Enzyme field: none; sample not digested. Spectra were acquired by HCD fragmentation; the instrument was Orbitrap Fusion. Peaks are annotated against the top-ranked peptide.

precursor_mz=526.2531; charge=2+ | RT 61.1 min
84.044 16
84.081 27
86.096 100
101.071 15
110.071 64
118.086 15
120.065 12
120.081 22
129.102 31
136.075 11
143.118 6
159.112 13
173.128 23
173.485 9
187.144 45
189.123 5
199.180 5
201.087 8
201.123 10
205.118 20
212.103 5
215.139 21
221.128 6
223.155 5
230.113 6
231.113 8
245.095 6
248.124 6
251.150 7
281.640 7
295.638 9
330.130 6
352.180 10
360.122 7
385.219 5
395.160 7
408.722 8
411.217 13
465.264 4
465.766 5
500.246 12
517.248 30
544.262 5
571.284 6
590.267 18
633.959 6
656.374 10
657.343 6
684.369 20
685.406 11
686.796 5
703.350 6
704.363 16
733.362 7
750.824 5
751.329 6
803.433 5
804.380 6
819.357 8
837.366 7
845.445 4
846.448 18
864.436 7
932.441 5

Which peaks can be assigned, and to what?
y1+ 120.07
y2+ 248.12
y3+ 395.16
y7+ 837.37
b2+ 215.14
b5+ 544.26
b6+ 657.34
b7+ 804.38
b8+ 932.44
y2-H2O+ 230.11
y7-H2O+ 819.36
a2+ 187.14
precursor-H2O++ 517.25
internal-AEE 330.13
immonium E-H2O 84.04
immonium L/I 86.10
immonium Q 101.07

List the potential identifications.
1. TLAEELM[+15.9949]QT: 99%
Probably co-isolated: RLDDAIHVL, charge 2, m/z 526.30; its peaks: b3+ 385.22, b4+ 500.25, b5+ 571.28, b6+ 684.37